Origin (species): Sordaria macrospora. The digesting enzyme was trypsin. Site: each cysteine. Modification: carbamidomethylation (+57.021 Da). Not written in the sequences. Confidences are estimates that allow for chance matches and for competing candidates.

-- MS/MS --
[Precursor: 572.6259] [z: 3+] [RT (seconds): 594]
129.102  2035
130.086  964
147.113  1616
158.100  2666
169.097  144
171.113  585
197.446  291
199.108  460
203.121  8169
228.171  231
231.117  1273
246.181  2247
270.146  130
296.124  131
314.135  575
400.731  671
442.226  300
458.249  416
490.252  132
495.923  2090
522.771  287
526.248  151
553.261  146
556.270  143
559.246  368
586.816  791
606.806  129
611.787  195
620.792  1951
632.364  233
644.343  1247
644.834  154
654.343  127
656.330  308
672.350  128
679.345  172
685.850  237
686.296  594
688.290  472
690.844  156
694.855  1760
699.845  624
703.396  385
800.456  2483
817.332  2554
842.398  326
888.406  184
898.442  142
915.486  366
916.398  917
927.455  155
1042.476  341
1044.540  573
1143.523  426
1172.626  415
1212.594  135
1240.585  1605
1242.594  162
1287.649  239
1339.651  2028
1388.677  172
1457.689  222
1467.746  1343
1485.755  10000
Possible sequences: {"MVPTDKEDRPATEVK": "99%"}
PTMs: none
Formula: C72H122N20O26S
Precursor mass error: -0.1 ppm
Explained intensity: 78%
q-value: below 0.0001
Observed mass: 1714.856 Da
Order taken from the database: M1-V2, R9-A11, T12-E13
Peak identities: 147.113: y1; 246.181: y2; 800.456: y7; 400.731: y7++; 915.486: y8; 458.249: y8++; 1044.540: y9; 522.771: y9++; 1172.626: y10; 586.816: y10++; 1287.649: y11; 644.343: y11++; 1388.677: y12; 694.855: y12++; 1485.755: y13; 495.923: y13+++; 231.117: b2; 672.350: b6; 916.398: b8; 1240.585: b11; 620.792: b11++; 129.102: y1-H2O; 130.086: y1-NH3; 228.171: y2-H2O; 685.850: y12-H2O++; 1467.746: y13-H2O; 611.787: b11-H2O++; 203.121: a2; 169.097: int. PA; 171.113: int. PT-CO; 199.108: int. PT; 270.146: int. PAT; 296.124: int. PTD-H2O; 314.135: int. PTD; 442.226: int. PTDK; 686.296: int. PTDKED